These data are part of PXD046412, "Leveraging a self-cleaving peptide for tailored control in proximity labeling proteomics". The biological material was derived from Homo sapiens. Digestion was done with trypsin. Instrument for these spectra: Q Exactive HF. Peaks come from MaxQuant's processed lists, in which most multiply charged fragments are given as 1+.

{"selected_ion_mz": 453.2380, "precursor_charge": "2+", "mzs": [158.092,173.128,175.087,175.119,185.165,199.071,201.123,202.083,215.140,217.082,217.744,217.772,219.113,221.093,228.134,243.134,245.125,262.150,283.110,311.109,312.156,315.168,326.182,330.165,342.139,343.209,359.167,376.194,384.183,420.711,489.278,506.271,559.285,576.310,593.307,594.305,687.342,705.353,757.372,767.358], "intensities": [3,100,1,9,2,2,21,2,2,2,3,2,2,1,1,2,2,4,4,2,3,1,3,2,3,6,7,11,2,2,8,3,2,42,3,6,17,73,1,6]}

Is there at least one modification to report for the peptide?
No, there is none to report.

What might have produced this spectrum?
1) SLESINSR	confident

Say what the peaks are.
158.09  y1-NH3
173.13  a2
175.12  y1
199.07  internal ES-H2O
201.12  b2
202.08  internal NS
215.14  internal LE-CO
217.08  internal ES
228.13  internal IN
243.13  internal LE
245.13  y2-NH3
262.15  y2
312.16  b3-H2O
315.17  internal SIN
330.17  b3
359.17  y3-NH3
376.19  y3
489.28  y4
559.29  y5-NH3
576.31  y5
687.34  y6-H2O
705.35  y6